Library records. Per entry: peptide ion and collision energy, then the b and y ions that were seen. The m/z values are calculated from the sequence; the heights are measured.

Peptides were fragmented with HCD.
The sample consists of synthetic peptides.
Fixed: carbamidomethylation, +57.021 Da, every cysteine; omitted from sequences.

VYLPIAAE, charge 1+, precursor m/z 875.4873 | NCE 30
657.3970:0.06 <b6>
613.3555:0.11 <y6>
586.3599:0.04 <b5>
500.2715:1.00 <y5>
473.2758:0.15 <b4>
403.2187:0.04 <y4>
376.2231:0.11 <b3>
290.1347:0.16 <y3>
263.1390:0.45 <b2>
219.0975:0.03 <y2>
148.0604:0.08 <y1>

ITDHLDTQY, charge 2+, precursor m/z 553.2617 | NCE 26
992.4319:0.09 <y8>
924.4421:0.93 <b8>
891.3843:0.04 <y7>
796.3835:0.50 <b7>
695.3359:0.45 <b6>
580.3090:0.14 <b5>
467.2249:0.10 <b4>
462.7247:0.21 <b8++>
411.1874:0.03 <y3>
398.6954:0.13 <b7++>
348.1716:0.05 <b6++>
310.1397:0.09 <y2>
215.1390:0.09 <b2>
182.0812:1.00 <y1>

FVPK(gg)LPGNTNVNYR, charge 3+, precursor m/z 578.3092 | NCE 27
1147.5854:0.07 <y10>
1034.5013:0.22 <y9>
937.4486:0.03 <y8>
880.4272:0.01 <y7>
766.3842:0.04 <y6>
743.8917:1.00 <y12++>
695.3653:0.01 <y11++>
665.3365:0.09 <y5>
574.2964:0.02 <y10++>
551.2936:0.09 <y4>
517.7543:0.04 <y9++>
452.2252:0.10 <y3>
383.6957:0.01 <y6++>
338.1823:0.02 <y2>
247.1441:0.13 <b2>
175.1190:0.01 <y1>

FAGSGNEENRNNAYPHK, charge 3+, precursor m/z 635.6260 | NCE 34
1113.5548:0.01 <y9>
879.4011:0.41 <y16++>
843.8826:1.00 <y15++>
815.3718:0.19 <y14++>
771.8558:0.21 <y13++>
762.8267:0.04 <b14++>
743.3451:0.06 <y12++>
686.3237:0.08 <y11++>
645.7766:0.01 <b12++>
621.8024:0.08 <y10++>
615.3250:0.03 <y5>
557.2811:0.06 <y9++>
544.2878:0.07 <y4>
381.2245:0.81 <y3>
363.1663:0.01 <b4>
284.1717:0.22 <y2>
276.1343:0.09 <b3>
219.1128:0.43 <b2>
191.1159:0.93 <y3++>
147.1128:0.05 <y1>

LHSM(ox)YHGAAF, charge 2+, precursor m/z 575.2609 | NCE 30
1036.4305:0.02 <y9>
984.4356:0.02 <b9>
913.3985:0.04 <b8>
899.3716:0.52 <y8>
812.3396:0.04 <y7>
785.3399:0.08 <b6>
665.3042:0.05 <y6>
648.2810:0.04 <b5>
518.7189:0.52 <y9++>
502.2408:0.12 <y5>
492.7214:0.49 <b9++>
485.2177:0.02 <b4>
457.2029:0.70 <b8++>
421.6843:0.46 <b7++>
393.1736:0.14 <b6++>
365.1819:0.03 <y4>
338.1823:0.06 <b3>
251.1503:1.00 <b2>
237.1234:0.16 <y2>
166.0863:0.14 <y1>

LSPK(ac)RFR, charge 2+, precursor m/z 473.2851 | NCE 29
832.4788:0.02 <y6>
771.4512:0.06 <b6>
745.4468:0.23 <y5>
624.3828:0.07 <b5>
416.7430:0.44 <y6++>
373.2270:1.00 <y5++>
322.1874:0.07 <y2>
201.1234:0.22 <b2>
175.1190:0.23 <y1>